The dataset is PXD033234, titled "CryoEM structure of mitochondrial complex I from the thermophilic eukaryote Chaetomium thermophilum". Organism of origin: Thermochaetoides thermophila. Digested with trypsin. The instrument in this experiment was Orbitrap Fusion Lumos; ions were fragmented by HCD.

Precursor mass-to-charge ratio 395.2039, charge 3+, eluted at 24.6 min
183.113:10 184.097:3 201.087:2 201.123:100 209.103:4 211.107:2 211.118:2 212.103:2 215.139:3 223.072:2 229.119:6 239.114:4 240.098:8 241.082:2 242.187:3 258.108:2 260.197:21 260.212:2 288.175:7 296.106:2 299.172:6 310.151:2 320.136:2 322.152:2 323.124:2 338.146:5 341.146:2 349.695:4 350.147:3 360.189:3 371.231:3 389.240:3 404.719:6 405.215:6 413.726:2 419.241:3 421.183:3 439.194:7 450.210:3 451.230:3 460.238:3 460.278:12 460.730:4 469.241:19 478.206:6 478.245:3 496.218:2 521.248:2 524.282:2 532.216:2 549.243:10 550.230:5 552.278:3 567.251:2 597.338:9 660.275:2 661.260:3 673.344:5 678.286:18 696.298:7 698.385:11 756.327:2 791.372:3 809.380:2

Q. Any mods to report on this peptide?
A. No reportable modification.

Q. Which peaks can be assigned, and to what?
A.
260.197 → y2
389.240 → y3
460.278 → y4
597.338 → y5
299.172 → y5^2
698.385 → y6
349.695 → y6^2
413.726 → y7^2
478.245 → y8^2
229.119 → b2
242.187 → y2-H2O
371.231 → y3-H2O
404.719 → y7-H2O^2
405.215 → y7-NH3^2
469.241 → y8-H2O^2
211.107 → b2-H2O
201.123 → a2
201.087 → AE internal
209.103 → HA internal
211.118 → TH-CO internal
239.114 → TH internal
240.098 → EQ-H2O internal
258.108 → EQ internal
310.151 → THA internal
320.136 → HAE-H2O internal
338.146 → HAE internal
439.194 → THAE internal
451.230 → HAEI internal
496.218 → EQTH internal

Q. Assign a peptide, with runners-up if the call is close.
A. DLEQTHAEIK (confidence 0.99)

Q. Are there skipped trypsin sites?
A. None were missed.

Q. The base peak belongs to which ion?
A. What appears at m/z 201.123 is a2, namely the first 2 residues (DL), charge 1+, minus CO.

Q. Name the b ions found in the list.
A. b2.